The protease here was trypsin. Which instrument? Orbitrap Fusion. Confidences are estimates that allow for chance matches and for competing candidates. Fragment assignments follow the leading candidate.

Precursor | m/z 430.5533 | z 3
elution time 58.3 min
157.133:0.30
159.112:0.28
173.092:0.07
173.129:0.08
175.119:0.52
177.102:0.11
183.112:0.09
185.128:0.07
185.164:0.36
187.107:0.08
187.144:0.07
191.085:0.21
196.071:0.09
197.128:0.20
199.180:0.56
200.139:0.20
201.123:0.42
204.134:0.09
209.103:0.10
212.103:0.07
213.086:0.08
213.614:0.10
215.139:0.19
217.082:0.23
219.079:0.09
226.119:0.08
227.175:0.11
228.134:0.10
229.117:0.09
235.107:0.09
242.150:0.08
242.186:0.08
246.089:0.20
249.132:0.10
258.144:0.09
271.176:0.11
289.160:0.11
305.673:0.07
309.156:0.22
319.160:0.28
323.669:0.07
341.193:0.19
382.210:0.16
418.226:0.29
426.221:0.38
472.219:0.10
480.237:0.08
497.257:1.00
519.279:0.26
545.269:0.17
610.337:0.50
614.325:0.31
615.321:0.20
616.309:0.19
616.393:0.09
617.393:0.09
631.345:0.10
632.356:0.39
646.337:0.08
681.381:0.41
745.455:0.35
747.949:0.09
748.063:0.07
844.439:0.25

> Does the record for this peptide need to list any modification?
Yes, list oxidation on M1.

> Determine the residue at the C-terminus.
R, that is, arginine.

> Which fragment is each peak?
175.119 is y1 +R | 289.160 is y2 +N | 426.221 is y3 +H | 213.614 is y3^2 | 497.257 is y4 +A | 249.132 is y4^2 | 610.337 is y5 +I | 305.673 is y5^2 | 681.381 is y6 +A | 341.193 is y6^2 | 844.439 is y7 +Y | 219.079 is b2 +M[Oxidation]A | 212.103 is b3-64 | 382.210 is b5-64 | 545.269 is b6-64 | 616.309 is b7-64 | 191.085 is a2 | 228.134 is internal GGI

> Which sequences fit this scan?
#1 M[Oxidation]AGGIYAIAHNR (0.99)

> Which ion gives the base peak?
That's y4 at m/z 497.257, in other words the last 4 residues (AHNR), charge 1+.

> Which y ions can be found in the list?
y1, y2, y3, y4, y5, y6 and y7.